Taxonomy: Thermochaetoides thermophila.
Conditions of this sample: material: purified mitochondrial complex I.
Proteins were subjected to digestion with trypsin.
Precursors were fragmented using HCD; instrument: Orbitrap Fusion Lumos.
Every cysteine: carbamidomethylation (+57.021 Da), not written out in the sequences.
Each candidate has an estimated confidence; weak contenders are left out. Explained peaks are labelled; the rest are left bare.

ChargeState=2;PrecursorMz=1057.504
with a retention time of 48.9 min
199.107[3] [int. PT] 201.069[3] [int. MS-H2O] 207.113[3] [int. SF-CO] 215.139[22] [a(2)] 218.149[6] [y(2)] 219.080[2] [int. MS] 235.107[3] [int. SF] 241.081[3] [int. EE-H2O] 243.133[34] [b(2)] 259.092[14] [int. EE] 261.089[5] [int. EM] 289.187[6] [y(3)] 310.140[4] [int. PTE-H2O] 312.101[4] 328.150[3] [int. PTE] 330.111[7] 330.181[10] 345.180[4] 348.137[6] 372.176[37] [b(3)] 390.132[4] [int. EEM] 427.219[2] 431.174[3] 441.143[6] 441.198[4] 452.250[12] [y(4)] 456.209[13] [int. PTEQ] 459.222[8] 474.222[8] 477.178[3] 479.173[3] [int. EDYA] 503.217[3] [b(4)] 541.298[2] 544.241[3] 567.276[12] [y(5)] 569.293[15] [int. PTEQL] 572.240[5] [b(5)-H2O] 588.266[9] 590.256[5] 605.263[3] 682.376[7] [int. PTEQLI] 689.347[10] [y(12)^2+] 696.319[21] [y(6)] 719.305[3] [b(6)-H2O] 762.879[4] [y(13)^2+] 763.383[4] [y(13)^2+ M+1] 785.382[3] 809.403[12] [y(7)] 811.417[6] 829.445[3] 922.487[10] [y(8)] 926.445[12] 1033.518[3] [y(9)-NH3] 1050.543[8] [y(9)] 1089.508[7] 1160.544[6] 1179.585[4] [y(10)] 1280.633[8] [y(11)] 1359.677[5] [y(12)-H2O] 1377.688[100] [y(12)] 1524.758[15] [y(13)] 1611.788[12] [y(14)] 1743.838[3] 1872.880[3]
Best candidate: LEEMSFPTEQLIEDYAAK, almost certain
PTMs: none; Share of listed intensity explained: 77%; Backbone bonds with an ion: 15 of 17; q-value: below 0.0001; Protein match: Pyruvate dehydrogenase E1 component subunit beta, mitochondrial (CTHT_0006350, G0RYE0); Taxon: Chaetomium thermophilum; Precursor neutral mass: 2112.993 Da; Order not fixed by the main ion series: L1-E2, A17-K18